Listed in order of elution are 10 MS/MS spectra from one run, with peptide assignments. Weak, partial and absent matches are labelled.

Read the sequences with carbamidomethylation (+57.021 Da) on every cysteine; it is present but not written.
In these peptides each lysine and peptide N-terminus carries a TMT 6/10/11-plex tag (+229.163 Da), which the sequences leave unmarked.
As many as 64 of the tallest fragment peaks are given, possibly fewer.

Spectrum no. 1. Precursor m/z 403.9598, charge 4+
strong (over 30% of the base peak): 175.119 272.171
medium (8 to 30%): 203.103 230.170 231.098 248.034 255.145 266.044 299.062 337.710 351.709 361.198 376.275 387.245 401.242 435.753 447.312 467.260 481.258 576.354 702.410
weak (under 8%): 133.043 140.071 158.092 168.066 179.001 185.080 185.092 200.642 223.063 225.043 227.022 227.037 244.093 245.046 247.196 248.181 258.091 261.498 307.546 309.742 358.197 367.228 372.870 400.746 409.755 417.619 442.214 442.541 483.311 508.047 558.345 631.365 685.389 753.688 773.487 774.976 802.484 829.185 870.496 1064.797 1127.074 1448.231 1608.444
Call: RTSGAVCHQDPR
Confidence in the match: probable, 85%
Peak assignments:
| m/z | ion |
|---|---|
| 133.04 | Imm-C(cam) |
| 158.09 | y1-NH3 |
| 175.12 | y1 |
| 230.17 | intact tag |
| 255.15 | y2-NH3 |
| 272.17 | y2 |
| 351.71 | b5 2+ |
| 401.24 | b6 2+ |
| 481.26 | b7 2+ |
| 685.39 | b5-NH3 |
| 702.41 | b5 |

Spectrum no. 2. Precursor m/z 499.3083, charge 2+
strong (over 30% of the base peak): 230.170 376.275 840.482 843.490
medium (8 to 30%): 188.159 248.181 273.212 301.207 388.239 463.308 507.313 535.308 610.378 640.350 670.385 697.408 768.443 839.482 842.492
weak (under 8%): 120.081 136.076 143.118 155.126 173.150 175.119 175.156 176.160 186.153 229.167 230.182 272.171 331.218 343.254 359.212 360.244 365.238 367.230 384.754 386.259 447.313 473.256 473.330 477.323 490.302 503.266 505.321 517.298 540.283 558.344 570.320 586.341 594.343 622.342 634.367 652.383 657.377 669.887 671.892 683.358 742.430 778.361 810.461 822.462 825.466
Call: unassigned

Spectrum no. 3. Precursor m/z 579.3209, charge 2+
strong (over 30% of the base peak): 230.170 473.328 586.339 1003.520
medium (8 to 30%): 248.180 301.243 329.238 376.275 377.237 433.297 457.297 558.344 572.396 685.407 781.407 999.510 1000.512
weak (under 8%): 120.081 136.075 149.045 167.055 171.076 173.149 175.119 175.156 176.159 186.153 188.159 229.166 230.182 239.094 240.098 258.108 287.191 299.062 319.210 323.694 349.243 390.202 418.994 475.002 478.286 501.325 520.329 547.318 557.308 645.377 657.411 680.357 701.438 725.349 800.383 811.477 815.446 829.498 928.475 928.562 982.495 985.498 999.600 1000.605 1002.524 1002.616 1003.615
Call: unknown

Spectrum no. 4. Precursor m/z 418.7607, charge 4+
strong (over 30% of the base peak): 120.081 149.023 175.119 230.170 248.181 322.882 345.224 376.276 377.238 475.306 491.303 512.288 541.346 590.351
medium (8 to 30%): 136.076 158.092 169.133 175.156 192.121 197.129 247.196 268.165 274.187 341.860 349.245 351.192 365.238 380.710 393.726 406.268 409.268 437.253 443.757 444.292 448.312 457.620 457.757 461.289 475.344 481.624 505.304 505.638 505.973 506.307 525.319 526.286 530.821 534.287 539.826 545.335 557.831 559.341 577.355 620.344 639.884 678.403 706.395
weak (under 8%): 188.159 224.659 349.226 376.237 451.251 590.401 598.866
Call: FVTELRRPVAVR
Confidence in the match: secure, 99%
Peak assignments:
| m/z | ion |
|---|---|
| 120.08 | Imm-F |
| 158.09 | y1-NH3 |
| 169.13 | internal PV-CO |
| 175.12 | y1 |
| 197.13 | internal PV |
| 230.17 | intact tag |
| 268.17 | internal PVA |
| 274.19 | y2 |
| 322.88 | y8 3+ |
| 345.22 | y3 |
| 349.23 | y6 2+ |
| 349.25 | a1 |
| 377.24 | b1 |
| 444.29 | y4 |
| 448.31 | a2 |
| 475.31 | y8-NH3 2+ |
| 539.83 | y9-NH3 2+ |
| 541.35 | y5 |
| 557.83 | b7-NH3 2+ |
| 559.34 | b3-H2O |
| 577.36 | b3 |
| 590.35 | y10-NH3 2+ |
| 598.87 | y10 2+ |
| 639.88 | y11-NH3 2+ |
| 678.40 | a4 |
| 706.40 | b4 |

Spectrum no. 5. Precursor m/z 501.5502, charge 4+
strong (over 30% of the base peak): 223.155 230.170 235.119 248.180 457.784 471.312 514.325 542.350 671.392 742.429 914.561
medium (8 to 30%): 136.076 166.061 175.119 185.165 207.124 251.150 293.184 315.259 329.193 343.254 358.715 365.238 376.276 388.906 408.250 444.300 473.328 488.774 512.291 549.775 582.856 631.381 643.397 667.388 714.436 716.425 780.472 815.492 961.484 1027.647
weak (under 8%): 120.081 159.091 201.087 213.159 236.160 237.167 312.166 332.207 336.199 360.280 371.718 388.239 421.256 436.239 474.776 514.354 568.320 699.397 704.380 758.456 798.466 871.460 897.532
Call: no confident match

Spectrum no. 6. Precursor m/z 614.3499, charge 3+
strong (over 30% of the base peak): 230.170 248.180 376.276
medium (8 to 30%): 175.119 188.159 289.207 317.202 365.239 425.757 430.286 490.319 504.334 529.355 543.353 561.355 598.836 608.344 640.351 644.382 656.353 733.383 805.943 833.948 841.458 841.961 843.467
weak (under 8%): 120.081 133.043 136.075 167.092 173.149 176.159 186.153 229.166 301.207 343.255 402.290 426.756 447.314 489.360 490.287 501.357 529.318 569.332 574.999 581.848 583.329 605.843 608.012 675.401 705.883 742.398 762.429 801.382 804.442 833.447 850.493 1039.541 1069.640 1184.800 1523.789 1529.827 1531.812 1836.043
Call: not identified

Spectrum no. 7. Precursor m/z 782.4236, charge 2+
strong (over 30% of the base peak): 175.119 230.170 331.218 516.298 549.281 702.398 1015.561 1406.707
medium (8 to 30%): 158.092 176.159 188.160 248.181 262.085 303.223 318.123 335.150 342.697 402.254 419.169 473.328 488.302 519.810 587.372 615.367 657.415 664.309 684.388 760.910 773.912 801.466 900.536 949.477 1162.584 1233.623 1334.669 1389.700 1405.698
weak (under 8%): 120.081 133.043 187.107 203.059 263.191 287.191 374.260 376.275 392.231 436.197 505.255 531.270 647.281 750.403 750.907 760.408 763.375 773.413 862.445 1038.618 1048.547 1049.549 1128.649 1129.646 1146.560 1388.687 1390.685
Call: unassigned

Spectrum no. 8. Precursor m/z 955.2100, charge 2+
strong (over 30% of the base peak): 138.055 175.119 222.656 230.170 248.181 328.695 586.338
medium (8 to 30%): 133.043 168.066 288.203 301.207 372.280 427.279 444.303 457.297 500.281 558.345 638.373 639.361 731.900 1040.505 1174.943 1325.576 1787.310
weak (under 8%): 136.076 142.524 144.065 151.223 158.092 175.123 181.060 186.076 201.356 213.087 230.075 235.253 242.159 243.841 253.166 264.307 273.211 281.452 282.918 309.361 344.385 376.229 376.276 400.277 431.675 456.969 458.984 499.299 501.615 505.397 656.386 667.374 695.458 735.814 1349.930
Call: no confident match

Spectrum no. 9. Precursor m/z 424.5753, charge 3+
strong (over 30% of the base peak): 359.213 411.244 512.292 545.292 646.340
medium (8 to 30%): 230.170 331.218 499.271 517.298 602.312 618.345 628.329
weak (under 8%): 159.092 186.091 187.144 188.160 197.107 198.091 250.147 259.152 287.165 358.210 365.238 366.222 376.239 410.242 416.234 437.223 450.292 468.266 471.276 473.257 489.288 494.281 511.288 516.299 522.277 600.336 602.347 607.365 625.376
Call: unknown

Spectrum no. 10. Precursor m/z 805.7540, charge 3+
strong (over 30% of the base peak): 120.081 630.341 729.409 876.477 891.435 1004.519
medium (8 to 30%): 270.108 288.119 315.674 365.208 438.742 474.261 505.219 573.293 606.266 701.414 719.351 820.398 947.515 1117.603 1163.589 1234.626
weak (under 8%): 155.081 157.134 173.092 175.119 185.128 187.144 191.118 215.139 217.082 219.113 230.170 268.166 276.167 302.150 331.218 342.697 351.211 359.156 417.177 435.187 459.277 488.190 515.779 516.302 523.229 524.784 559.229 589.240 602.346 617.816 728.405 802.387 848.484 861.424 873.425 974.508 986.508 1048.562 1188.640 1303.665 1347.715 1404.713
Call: no reliable match

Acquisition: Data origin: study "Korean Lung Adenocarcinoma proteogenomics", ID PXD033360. The biological source of the sample is Homo sapiens. Sample details: material: lung tissue; clinical group: never-smoker lung adenocarcinoma without EGFR or ALK alteration; extract: tryptic peptides, high-pH reversed-phase fraction, global proteome; fraction: 17. The peptides result from digestion with trypsin. How were the spectra acquired? On Q Exactive, using HCD.